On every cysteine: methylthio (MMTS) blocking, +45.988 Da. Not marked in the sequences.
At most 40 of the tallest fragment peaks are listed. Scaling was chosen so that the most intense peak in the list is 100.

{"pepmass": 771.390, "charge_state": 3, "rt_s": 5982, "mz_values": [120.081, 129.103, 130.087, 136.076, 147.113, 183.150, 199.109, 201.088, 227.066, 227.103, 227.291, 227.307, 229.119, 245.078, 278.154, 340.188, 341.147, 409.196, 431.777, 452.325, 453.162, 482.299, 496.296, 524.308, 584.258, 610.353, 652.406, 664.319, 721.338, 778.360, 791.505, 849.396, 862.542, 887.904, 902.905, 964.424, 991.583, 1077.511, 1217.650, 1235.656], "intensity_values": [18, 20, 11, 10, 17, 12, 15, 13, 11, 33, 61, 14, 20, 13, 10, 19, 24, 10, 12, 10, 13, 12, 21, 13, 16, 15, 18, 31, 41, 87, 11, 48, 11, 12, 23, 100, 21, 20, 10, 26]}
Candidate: EDPELKPILAEIDAGGPSAMMK (99%)
Modifications: none; Molecular formula: C100H166N24O34S2; Theoretical neutral mass: 2311.1440 Da; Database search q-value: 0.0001; Neutral mass: 2311.148 Da; Residues whose order the peaks leave open: E1-D2, P3-L5, K6-E11, P17-A19
Matched peaks:
147.113,y(1)
278.154,y(2)
409.196,y(3)
664.319,y(6)
721.338,y(7)
778.360,y(8)
849.396,y(9)
964.424,y(10)
1077.511,y(11)
245.078,b(2)
584.258,b(5)
1235.656,b(11)
129.103,y(1)-H2O
130.087,y(1)-NH3
227.066,b(2)-H2O
453.162,b(4)-H2O
1217.650,b(11)-H2O
199.109,PE-CO internal
201.088,AE internal
227.103,PE internal
229.119,ID internal
340.188,PEL internal
452.325,LKPI internal
524.308,PILAE internal

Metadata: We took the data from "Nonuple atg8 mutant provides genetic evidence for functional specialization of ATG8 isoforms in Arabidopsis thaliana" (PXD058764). Sample species: Arabidopsis thaliana. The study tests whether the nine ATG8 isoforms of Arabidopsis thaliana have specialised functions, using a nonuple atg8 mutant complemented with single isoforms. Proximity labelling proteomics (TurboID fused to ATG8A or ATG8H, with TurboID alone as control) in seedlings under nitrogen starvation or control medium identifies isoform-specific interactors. Protein cleavage by trypsin. Mass spectrometer: Orbitrap Exploris 480. Fragmentation method: HCD.